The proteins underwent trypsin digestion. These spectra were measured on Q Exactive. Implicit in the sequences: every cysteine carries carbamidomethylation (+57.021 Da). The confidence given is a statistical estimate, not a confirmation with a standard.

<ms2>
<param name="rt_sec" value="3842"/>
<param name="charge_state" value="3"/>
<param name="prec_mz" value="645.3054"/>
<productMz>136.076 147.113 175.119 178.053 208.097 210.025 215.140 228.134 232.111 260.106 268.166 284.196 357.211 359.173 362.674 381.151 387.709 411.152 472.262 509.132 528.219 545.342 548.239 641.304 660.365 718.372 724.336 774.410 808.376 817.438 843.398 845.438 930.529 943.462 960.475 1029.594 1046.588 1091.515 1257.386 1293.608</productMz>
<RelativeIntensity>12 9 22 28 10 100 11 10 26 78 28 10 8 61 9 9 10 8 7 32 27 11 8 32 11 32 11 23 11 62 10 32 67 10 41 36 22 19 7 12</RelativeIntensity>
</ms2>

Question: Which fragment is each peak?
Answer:
175.119: y1 +R
545.342: y4 +EKI
660.365: y5 +D
774.410: y6 +N
387.709: y6++
960.475: y8 +DA
1091.515: y9 +M
1293.608: y11 +TT
381.151: b3 +HQD
528.219: b4 +F
641.304: b5 +I
843.398: b7 +TT
724.336: b6-H2O
362.674: b6-H2O++

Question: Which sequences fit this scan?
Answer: HQDFITTMDANDEKIR [near certain, 99%]

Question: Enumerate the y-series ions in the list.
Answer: y1, y4, y5, y6, y8, y9 and y11.

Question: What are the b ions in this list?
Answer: b3, b4, b5 and b7.

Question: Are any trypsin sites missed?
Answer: 1 altogether: after K14.